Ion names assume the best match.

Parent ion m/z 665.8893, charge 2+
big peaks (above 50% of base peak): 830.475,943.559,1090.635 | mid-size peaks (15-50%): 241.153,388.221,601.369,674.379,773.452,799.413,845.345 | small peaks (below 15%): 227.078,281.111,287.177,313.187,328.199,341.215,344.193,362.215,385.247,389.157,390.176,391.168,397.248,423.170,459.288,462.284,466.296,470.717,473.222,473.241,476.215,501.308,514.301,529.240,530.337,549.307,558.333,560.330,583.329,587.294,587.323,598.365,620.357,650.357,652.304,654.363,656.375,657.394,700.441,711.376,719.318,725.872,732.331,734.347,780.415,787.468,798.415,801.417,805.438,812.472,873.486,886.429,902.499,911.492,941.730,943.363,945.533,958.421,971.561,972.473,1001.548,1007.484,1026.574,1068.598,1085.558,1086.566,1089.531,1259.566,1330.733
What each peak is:
| m/z | ion |
|---|---|
| 830.475 | y8 |
| 943.559 | y9 |
| 1090.635 | y10 |
| 773.452 | y7 |
| 241.153 | b2 |
| 388.221 | b3 |
| 674.379 | y6 |
| 558.333 | b5 |
| 459.288 | y4 |
| 657.394 | b6 |
| 812.472 | y8-H2O |
| 501.308 | b4 |
| 656.375 | y6-H2O |
| 313.187 | int LQA |
| 530.337 | a5 |
| 328.199 | y3-H2O |
Proposed peptides:
1) [Delta:H(2)C(2)]-TLFLGVTNLQAK (prob. 0.85)
Monoisotopic mass: 1329.7656 Da
Precursor error: -1.2 ppm
Matched intensity: 45%
Bond coverage: 6 of 11
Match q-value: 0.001
Protein match: Collagen alpha-1(XIV) chain (COL14A1, Q05707)
Protein positions: 917-928
Taxon: Homo sapiens
Measured neutral mass: 1329.764 Da
Residues whose order the peaks leave open: T1-L2, T7-N8, L9-K12

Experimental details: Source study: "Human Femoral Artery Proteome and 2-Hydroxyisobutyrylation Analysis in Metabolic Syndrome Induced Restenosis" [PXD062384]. Origin (species): Homo sapiens. Protease for the digest: trypsin. Spectrometer: timsTOF Pro. Fragment m/z values are singly charged equivalents where a charge could be assigned, and as recorded otherwise.